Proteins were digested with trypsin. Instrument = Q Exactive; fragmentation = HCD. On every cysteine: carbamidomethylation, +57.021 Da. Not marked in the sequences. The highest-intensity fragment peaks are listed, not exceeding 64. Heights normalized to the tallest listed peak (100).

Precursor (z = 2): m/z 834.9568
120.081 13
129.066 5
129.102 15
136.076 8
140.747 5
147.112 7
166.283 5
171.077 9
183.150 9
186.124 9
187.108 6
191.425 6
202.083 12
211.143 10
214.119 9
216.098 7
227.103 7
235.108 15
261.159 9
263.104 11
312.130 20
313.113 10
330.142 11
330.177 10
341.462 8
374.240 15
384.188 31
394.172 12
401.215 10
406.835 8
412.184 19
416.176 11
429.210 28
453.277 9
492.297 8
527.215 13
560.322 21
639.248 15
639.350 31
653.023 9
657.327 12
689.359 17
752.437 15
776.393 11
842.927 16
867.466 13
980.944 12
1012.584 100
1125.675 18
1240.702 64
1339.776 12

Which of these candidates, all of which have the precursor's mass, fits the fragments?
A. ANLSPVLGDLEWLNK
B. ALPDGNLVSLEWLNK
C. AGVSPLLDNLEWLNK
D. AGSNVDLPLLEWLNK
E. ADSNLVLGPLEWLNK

Choose D, AGSNVDLPLLEWLNK. The matched b and y ions number 7 for A, 6 for B, 7 for C, 15 for D and 6 for E.

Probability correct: 99%
Annotation: 129.07 is b2, 129.10 is y1-H2O, 147.11 is y1, 183.15 is internal LP-CO, 186.12 is internal NV-CO, 202.08 is internal SN, 211.14 is internal LP, 214.12 is internal NV, 216.10 is b3, 261.16 is y2, 312.13 is b4-H2O, 313.11 is b4-NH3, 330.14 is b4, 374.24 is y3, 401.22 is a5, 412.18 is b5-NH3, 416.18 is internal SNVD, 429.21 is b5, 527.22 is b6-NH3, 560.32 is y4, 639.35 is internal PLLEW, 657.33 is b7, 689.36 is y5, 752.44 is internal PLLEWL, 867.47 is b9, 1012.58 is y8, 1125.68 is y9, 1240.70 is y10, 1339.78 is y11